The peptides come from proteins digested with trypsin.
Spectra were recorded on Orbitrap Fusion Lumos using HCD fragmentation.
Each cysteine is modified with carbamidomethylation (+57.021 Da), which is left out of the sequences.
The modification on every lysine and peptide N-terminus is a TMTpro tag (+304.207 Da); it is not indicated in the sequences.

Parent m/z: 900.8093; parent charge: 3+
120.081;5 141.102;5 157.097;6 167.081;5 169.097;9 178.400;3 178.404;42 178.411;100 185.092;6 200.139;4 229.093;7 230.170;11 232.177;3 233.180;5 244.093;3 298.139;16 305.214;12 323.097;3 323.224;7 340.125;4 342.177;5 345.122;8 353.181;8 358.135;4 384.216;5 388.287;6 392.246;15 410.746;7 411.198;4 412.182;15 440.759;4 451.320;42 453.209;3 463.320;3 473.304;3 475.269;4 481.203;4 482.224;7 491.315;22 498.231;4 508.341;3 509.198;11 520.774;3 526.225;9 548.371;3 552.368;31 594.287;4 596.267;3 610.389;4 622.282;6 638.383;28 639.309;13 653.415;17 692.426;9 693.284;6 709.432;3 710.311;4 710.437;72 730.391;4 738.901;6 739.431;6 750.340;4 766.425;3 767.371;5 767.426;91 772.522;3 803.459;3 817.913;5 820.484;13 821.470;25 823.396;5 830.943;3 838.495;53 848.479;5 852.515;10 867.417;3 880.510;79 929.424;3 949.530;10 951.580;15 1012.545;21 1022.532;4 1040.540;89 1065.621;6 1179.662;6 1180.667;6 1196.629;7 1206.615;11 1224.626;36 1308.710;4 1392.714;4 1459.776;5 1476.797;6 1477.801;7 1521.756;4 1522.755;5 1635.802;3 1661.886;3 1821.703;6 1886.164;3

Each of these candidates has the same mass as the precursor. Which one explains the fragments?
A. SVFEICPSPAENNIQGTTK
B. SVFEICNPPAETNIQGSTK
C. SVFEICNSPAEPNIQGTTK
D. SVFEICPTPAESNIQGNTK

A, SVFEICPSPAENNIQGTTK. How many b and y ions match? 22 for A, 9 for B, 15 for C and 9 for D.

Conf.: very strong, 99%
Marked peaks: 120.081 [F immonium]; 141.102 [int. PA-CO]; 157.097 [int. PS-CO]; 167.081 [int. PS-H2O]; 169.097 [int. PA]; 185.092 [int. PS]; 229.093 [int. NN]; 244.093 [int. EN]; 298.139 [int. PAE]; 305.214 [tag ion]; 340.125 [int. ENN-H2O]; 342.177 [int. NNI]; 345.122 [int. CPS]; 353.181 [int. PSPA]; 358.135 [int. ENN]; 392.246 [b1]; 410.746 [y5-H2O++]; 412.182 [int. PAEN]; 451.320 [y1]; 463.320 [a2]; 473.304 [b2-H2O]; 482.224 [int. PSPAE]; 491.315 [b2]; 526.225 [int. PAENN]; 552.368 [y2]; 596.267 [int. PSPAEN]; 610.389 [a3]; 638.383 [b3]; 639.309 [int. PAENNI]; 653.415 [y3]; 692.426 [y4-H2O]; 710.437 [y4]; 730.391 [y11-NH3++]; 738.901 [y11++]; 739.431 [a4]; 767.426 [b4]; 820.484 [y5-H2O]; 821.470 [y5-NH3]; 830.943 [y13++]; 838.495 [y5]; 852.515 [a5]; 880.510 [b5]; 951.580 [y6]; 1012.545 [a6]; 1022.532 [b6-H2O]; 1040.540 [b6]; 1065.621 [y7]; 1179.662 [y8]; 1180.667 [y8 iso1]; 1196.629 [a8]; 1206.615 [b8-H2O]; 1224.626 [b8]; 1308.710 [y9]; 1392.714 [b10]; 1459.776 [y11-NH3]; 1476.797 [y11]; 1477.801 [y11 iso1]; 1521.756 [b11]; 1522.755 [b11 iso1]; 1635.802 [b12]